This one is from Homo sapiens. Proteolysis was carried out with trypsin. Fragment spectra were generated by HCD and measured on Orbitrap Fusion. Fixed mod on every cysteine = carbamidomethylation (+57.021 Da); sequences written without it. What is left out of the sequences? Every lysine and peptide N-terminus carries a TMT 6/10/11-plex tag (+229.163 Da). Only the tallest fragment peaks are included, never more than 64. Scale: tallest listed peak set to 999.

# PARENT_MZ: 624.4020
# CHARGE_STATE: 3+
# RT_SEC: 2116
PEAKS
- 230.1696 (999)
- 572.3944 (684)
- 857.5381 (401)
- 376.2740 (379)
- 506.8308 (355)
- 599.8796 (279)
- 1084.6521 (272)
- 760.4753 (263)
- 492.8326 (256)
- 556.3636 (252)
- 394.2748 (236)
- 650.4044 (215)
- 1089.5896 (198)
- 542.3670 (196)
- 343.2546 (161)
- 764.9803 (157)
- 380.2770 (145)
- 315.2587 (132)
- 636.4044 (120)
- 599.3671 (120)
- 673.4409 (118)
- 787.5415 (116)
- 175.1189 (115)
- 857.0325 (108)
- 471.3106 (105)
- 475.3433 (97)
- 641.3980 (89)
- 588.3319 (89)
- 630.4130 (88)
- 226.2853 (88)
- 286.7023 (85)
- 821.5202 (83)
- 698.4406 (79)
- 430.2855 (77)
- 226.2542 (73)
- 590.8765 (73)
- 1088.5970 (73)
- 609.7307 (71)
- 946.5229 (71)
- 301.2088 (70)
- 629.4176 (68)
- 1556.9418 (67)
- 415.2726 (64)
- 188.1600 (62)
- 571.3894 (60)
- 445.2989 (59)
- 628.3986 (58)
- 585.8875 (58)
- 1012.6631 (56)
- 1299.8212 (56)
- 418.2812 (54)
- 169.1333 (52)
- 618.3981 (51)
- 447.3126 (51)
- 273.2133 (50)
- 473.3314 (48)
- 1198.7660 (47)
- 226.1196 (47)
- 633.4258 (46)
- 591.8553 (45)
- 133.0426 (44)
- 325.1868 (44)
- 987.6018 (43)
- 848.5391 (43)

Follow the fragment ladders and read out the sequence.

The precursor at m/z 624.4020, charge 3+, has a neutral mass of 1870.184 Da.

Here is the y series, read from the C-terminus and starting from water plus a proton (19.018):
y1 376.2740: +357.2562 = K(+229.16)
y2 475.3433: +99.0693 = V
y3 572.3944: +97.0511 = P
y4 673.4409: +101.0465 = T
y5 760.4753: +87.0344 = S
y? 987.6018: +227.1265 = a gap (could be A + R, or L/I + N, or Q + V, in either order)
y? 1084.6521: +97.0503 = P
Subtract the last y ion from the whole peptide (MH+): 786.54 = a gap (residues unknown)

b-ion ladder, read starting at the N-terminus, from a single proton (1.007):
b1 343.2546: +342.2473 = L/I with the terminal +229.16
b2 430.2855: +87.0309 = S
b3 787.5415: +357.2560 = K(+229.16)
b? 1012.6631: +225.1216 = a gap (could be P + Q, in either order)
b? 1198.7660: +186.1029 = a gap (could be S + V, in either order)

Between the cleavages of b 1012.6631 and y 987.6018, by the precursor mass: 128.07 = a gap (could be Q, or A + G, in either order)
Between the cleavages of b 1012.6631 and y 760.4753, by the precursor mass: 99.06 = V

Reading, N- to C-terminus: LSKP(128.07 Da)VSTPVK (unresolved stretches are given as masses). L stands for leucine or isoleucine, which have the same mass.

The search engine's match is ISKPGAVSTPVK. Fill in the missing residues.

- GA: calculated 128.059, observed 128.07
The whole peptide comes to 1870.186 Da, against 1870.184 measured.

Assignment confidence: confident, 99%
Peak labels: 226.1196: internal PGA, 230.1696: cleaved tag, 286.7023: y3++, 315.2587: a1, 325.1868: internal PGAV, 343.2546: b1, 376.2740: y1, 394.2748: b3++, 430.2855: b2, 445.2989: internal SK, 471.3106: b5++, 475.3433: y2, 506.8308: b6++, 556.3636: b7++, 572.3944: y3, 590.8765: b8-H2O++, 599.3671: internal SKPG, 599.8796: b8++, 618.3981: precursor-H2O+++, 641.3980: b9-H2O++, 650.4044: b9++, 673.4409: y4, 760.4753: y5, 764.9803: y11++, 787.5415: b3, 987.6018: y8, 1012.6631: b6, 1084.6521: y9, 1198.7660: b8